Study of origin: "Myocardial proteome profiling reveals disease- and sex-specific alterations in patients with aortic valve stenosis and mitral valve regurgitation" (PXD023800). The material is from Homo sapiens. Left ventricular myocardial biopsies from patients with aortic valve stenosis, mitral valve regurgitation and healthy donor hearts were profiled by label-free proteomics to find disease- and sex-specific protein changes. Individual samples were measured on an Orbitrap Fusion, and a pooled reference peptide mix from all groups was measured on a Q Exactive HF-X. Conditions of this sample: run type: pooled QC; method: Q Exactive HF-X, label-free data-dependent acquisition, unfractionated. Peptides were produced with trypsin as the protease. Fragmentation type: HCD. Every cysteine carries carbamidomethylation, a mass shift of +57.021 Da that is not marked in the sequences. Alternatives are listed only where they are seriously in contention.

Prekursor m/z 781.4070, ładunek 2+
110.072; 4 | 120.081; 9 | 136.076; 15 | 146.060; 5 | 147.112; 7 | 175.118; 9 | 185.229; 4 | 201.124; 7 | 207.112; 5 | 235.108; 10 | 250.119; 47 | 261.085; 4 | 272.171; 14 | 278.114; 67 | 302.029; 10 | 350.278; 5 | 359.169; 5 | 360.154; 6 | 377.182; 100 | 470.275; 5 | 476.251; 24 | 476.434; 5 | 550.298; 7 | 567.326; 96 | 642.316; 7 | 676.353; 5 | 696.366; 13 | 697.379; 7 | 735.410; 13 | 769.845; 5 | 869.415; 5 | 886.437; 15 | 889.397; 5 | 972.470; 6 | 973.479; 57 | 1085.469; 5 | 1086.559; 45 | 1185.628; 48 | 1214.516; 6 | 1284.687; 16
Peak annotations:
| m/z | ion |
|---|---|
| 175.118 | y1+ +R |
| 272.171 | y2+ +P |
| 470.275 | y4+ +PT |
| 567.326 | y5+ +P |
| 696.366 | y6+ +E |
| 886.437 | y7+ +W[+3.9949] |
| 973.479 | y8+ +S |
| 1086.559 | y9+ +L |
| 1185.628 | y10+ +V |
| 1284.687 | y11+ +V |
| 278.114 | b2+ +NY |
| 377.182 | b3+ +V |
| 476.251 | b4+ +V |
| 550.298 | y5-NH3+ |
| 869.415 | y7-NH3+ |
| 261.085 | b2-NH3+ |
| 359.169 | b3-H2O+ |
| 360.154 | b3-NH3+ |
| 250.119 | a2+ |
| 201.124 | internal LS |
| 136.076 | immonium Y |
Match: NYVVLSW[+3.9949]EPPTPR 90%
Elemental formula: C72H108N18O21; Mass error: +3.7 ppm; Matched intensity: 83%; Protein: Myomesin-2 (MYOM2, P54296); Neutral mass: 1560.799 Da; Order taken from the database: N1-Y2, P10-T11